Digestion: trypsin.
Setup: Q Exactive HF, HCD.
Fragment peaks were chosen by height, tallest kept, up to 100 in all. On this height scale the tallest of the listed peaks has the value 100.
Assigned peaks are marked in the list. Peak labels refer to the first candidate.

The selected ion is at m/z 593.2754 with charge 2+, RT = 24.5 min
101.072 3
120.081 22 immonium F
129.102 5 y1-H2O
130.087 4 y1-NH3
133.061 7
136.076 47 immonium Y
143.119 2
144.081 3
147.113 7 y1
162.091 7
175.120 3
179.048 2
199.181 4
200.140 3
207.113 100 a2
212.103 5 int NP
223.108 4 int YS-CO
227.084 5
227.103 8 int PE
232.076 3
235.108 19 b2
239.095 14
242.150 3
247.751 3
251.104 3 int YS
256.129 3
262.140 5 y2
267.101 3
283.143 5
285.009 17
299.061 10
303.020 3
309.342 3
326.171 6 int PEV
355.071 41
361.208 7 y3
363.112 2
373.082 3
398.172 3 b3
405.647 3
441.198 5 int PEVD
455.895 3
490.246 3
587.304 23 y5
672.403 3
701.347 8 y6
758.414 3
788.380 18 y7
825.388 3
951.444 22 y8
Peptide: SFYSNPEVDK
P(correct): 99%
Chemical formula: C53H76N12O19; Explained intensity: 66%; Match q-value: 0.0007; Order not fixed by the main ion series: S1-F2, P6-E7